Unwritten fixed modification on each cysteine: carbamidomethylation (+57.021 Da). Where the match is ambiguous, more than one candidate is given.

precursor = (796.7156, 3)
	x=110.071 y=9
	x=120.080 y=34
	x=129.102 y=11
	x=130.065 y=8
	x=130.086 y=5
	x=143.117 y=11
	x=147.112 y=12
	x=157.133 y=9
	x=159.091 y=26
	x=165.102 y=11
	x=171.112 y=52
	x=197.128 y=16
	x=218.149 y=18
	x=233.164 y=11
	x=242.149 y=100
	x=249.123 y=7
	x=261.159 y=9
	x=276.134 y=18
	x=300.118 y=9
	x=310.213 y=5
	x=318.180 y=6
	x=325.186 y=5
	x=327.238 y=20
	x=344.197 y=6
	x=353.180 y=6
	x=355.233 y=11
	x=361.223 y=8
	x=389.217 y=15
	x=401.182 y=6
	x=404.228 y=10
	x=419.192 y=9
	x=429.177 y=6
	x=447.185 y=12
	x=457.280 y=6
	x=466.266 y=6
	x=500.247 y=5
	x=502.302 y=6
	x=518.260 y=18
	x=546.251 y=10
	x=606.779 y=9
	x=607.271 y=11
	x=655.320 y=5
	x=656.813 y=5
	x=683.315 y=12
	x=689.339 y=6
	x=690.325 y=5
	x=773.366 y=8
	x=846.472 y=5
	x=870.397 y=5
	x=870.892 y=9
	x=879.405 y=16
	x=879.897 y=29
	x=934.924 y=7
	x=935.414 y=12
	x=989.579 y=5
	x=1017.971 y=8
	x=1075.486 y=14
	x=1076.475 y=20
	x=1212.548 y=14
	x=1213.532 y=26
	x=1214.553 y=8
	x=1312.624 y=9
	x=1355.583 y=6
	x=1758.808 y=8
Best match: LGALFQ[+0.9840]PDSFVHGNSGAGNNWAK [very low, 30%] or LGALFQPDSFVHGN[+0.9840]SGAGNNWAK [very low, 30%] or LGALFQPDSFVHGNSGAGNN[+0.9840]WAK [very low, 20%] or LGALFQPDSFVHGNSGAGN[+0.9840]NWAK [very low, 15%]
The site of the modification is ambiguous.
From protein: Tubulin beta-1 chain (TUBB1, Q9H4B7); Species: Homo sapiens
Ion assignments, assuming the first: imm H 110.071 | imm F 120.080 | y1-H2O+ 129.102 | y1-NH3+ 130.086 | a2+ 143.117 | y1+ 147.112 | imm W 159.091 | b2+ 171.112 | y2+ 218.149 | internal LF-CO 233.164 | b3+ 242.149 | internal LF 261.159 | internal PDS 300.118 | a4+ 327.238 | b4+ 355.233 | internal GALF 389.217 | y3+ 404.228 | internal PDSF 447.185 | b5+ 502.302 | internal PDSFV 546.251 | y12++ 606.779 | internal PDSFVH 683.315 | y6+ 689.339 | y15++ 773.366 | b18-NH3++ 870.397 | y17-NH3++ 870.892 | y17++ 879.405 | y18-H2O++ 934.924 | y18-NH3++ 935.414 | y11+ 1075.486 | y12+ 1212.548

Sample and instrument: The sample originates from Homo sapiens. Conditions of this sample: clinical group: histologically normal; time: adult; material: platelets; extract: SDS-PAGE gel protein fractionation; method: gel fractionation, LTQ Orbitrap Elite; fraction: 13. Digestion enzyme: trypsin. Peptide fragmentation: HCD.